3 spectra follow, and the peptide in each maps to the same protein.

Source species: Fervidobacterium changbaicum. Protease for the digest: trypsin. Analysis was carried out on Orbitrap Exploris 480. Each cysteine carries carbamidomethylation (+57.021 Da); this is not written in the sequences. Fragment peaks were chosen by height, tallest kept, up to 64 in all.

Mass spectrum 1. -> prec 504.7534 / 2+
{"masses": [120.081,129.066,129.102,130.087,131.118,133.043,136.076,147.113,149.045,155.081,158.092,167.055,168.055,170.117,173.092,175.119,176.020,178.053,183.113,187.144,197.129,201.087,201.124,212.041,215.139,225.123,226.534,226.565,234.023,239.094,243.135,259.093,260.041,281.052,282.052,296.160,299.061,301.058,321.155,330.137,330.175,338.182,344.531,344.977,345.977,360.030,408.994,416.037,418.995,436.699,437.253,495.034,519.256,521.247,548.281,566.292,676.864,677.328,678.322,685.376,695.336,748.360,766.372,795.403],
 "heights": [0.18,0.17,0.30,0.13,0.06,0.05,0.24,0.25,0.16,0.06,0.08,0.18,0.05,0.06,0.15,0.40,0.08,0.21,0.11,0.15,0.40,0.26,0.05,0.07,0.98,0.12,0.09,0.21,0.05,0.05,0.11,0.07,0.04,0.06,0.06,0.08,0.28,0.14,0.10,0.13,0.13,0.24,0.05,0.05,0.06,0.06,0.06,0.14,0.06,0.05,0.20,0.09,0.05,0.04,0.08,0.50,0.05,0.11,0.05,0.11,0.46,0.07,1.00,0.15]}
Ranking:
1. EIAEEVYR - 0.99
Explained peaks:
766.372	y6
215.139	a2
566.292	y4
695.336	y5
175.119	y1
201.087	internal-AE
136.076	immonium Y
338.182	y2
437.253	y3
173.092	internal-AE-CO
225.123	b2-H2O
243.135	b2
677.328	y5-H2O
321.155	y2-NH3
296.160	b3-H2O
158.092	y1-NH3
548.281	y4-H2O
259.093	internal-EE
748.360	y6-H2O

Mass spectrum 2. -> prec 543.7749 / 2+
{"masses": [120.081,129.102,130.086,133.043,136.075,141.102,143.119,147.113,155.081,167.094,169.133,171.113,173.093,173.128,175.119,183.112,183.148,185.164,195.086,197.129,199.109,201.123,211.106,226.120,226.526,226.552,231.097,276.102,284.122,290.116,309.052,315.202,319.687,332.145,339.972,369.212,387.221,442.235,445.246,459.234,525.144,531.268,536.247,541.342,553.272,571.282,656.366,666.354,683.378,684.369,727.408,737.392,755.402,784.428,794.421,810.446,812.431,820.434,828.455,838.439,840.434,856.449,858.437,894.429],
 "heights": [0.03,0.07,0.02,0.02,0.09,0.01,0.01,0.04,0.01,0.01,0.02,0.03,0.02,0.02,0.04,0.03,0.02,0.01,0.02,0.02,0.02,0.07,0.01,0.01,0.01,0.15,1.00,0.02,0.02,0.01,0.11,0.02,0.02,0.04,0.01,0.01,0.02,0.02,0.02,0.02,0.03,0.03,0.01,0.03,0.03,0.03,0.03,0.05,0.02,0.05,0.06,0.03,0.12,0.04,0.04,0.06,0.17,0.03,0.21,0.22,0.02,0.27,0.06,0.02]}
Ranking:
1. EVGREIATPD - 0.99
Explained peaks:
231.097	y2
856.449	b8
838.439	b8-H2O
828.455	a8
755.402	b7
201.123	a2
727.408	a7
858.437	y8
684.369	b6
666.354	b6-H2O
332.145	y3
737.392	b7-H2O
571.282	b5
553.272	b5-H2O
171.113	internal-TP-CO
442.235	b4
199.109	internal-TP
173.093	internal-AT
155.081	internal-AT-H2O
211.106	b2-H2O

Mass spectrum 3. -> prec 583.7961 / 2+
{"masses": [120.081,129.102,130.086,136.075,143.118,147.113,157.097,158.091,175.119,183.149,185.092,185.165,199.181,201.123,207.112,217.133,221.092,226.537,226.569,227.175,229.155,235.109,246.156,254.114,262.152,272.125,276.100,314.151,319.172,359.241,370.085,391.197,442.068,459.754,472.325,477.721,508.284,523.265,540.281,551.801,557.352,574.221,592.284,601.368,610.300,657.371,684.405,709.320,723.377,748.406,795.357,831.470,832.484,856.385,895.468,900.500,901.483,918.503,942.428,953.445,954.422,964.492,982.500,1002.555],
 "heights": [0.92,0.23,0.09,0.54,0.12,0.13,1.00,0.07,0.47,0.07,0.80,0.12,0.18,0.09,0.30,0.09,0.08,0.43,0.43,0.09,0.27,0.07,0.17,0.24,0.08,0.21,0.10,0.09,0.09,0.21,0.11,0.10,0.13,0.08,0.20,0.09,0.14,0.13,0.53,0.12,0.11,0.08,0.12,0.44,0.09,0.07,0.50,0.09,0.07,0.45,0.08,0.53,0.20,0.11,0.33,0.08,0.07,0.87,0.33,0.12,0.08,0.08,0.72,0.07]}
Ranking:
1. SPSFM[+15.9949]ELLAR - 0.99
Explained peaks:
157.097	a2
120.081	immonium F
918.503	y8-CH4SO
185.092	b2
982.500	y8
831.470	y7-CH4SO
540.281	y9 2+
684.405	y6-CH4SO
175.119	y1
748.406	y6
601.368	y5
895.468	y7
207.112	internal-SF-CO
254.114	b3-H2O
272.125	b3
359.241	y3
472.325	y4
199.181	internal-LL-CO
246.156	y2
508.284	y9-CH4SO 2+
551.801	parent-CH4SO 2+
227.175	internal-LL
964.492	y8-H2O
158.091	y1-NH3
235.109	internal-SF

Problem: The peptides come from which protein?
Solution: 3-keto-5-aminohexanoate cleavage protein (CBS1_00040, A0ABX5QU47).

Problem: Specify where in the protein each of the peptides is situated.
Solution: EIAEEVYR (29-36), SPSFMELLAR (121-130), EVGREIATPD (252-261).

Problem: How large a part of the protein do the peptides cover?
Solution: They account for 28 of the protein's 271 residues (10%).